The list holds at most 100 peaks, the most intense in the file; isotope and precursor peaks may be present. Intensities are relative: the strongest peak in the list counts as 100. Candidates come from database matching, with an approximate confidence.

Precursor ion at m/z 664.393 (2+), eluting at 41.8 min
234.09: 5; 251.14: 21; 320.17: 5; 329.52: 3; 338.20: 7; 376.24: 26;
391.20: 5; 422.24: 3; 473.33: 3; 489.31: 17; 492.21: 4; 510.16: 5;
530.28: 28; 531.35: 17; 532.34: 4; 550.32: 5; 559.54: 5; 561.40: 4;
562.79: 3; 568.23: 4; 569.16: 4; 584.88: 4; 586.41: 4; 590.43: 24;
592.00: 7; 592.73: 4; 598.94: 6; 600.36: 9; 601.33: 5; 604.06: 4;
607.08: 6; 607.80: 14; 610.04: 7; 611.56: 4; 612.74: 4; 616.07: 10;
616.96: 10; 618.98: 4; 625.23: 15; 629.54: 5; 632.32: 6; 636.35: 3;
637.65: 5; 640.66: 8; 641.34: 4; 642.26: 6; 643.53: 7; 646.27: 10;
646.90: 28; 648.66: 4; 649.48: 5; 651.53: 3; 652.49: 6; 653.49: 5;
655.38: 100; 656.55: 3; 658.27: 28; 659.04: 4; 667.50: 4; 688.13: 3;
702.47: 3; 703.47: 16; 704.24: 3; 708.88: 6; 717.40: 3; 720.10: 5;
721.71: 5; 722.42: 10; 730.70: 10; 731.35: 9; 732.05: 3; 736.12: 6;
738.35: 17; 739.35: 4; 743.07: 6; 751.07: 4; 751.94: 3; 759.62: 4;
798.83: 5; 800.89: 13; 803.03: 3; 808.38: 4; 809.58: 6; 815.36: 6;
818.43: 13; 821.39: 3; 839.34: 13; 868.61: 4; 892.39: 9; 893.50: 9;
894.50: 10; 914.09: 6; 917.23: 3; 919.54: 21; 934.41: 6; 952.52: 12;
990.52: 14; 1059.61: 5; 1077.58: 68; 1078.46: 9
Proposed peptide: IHSATDLTLK[+229.1629]
Match confidence: 0.99
Modified residues: a TMT 6/10/11-plex tag on K10
Elemental formula: C56[13C]4H103N14[15N]O18
Calculated monoisotopic mass: 1326.7710 Da
Protein: Heat shock 70 kDa protein 12B (HSPA12B, Q96MM6)
Organism: Homo sapiens
Order taken from the database: none
Ion assignments:
655.38 → prec-H2O²⁺
1077.58 → y8
376.24 → y1
590.43 → y3
251.14 → b2
919.54 → y6
489.31 → y2
738.35 → b7
703.47 → y4
625.23 → b6
990.52 → y7
607.80 → y9²⁺
818.43 → y5
839.34 → b8
952.52 → b9
1078.46 → y8+i
338.20 → b3
934.41 → b9-H2O
391.20 → b4-H2O
320.17 → b3-H2O
510.16 → b5
1059.61 → y8-H2O
492.21 → b5-H2O
739.35 → b7+i
821.39 → b8-H2O

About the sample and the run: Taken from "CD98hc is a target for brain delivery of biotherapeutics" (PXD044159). Species: Homo sapiens. The proteins had been digested by trypsin. Instrument: Orbitrap Fusion, CID. The fragment scans are low resolution (about ±0.5 m/z).